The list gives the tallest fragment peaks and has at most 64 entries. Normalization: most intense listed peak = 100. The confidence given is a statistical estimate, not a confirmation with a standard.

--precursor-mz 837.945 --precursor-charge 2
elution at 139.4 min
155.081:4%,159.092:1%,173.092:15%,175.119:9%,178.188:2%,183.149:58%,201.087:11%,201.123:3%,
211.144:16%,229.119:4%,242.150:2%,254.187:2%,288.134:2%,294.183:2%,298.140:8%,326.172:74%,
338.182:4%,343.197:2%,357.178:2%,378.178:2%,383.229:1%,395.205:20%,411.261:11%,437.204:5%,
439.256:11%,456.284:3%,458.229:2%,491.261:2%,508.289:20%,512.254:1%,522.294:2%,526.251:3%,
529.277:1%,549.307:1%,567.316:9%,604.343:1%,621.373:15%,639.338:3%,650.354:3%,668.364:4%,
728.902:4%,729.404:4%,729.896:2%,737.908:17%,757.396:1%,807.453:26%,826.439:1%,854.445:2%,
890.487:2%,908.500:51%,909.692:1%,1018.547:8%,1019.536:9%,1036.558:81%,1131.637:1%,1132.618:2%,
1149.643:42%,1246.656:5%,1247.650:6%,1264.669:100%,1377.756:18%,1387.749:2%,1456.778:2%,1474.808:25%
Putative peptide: AEPIDIQTWILGYR
Confidence in the match: confident
Chemical formula: C78H119N19O22; Theoretical neutral mass: 1673.8777 Da; Share of listed intensity explained: 93%; Bonds covered: 12 of 13; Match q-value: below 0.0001; Order not shown by the fragments: A1-E2
What each peak is: 159.092 is imm. W, 173.092 is a2, 175.119 is y1, 183.149 is internal-PI-CO, 201.087 is b2, 201.123 is internal-ID-CO, 211.144 is internal-PI, 229.119 is internal-ID, 242.150 is internal-IQ, 288.134 is internal-TW, 298.140 is b3, 326.172 is internal-PID, 338.182 is y2, 343.197 is internal-IQT, 357.178 is internal-DIQ, 378.178 is y3-NH3, 395.205 is y3, 439.256 is internal-PIDI, 458.229 is internal-DIQT, 491.261 is y4-NH3, 508.289 is y4, 526.251 is b5, 529.277 is internal-IQTW, 567.316 is internal-PIDIQ, 604.343 is y5-NH3, 621.373 is y5, 639.338 is b6, 668.364 is internal-PIDIQT, 728.902 is y12-H2O^2, 729.404 is y12-H2O^2 iso1, 737.908 is y12^2, 807.453 is y6, 890.487 is y7-H2O, 908.500 is y7, 1018.547 is y8-H2O, 1019.536 is y8-NH3, 1036.558 is y8, 1131.637 is y9-H2O, 1132.618 is y9-NH3, 1149.643 is y9, 1246.656 is y10-H2O, 1247.650 is y10-NH3, 1264.669 is y10, 1377.756 is y11, 1474.808 is y12

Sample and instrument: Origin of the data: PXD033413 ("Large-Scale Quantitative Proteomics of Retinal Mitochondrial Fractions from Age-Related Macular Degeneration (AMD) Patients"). Organism of origin: Homo sapiens. Cleaved with trypsin. Spectrometer: Orbitrap Fusion Lumos.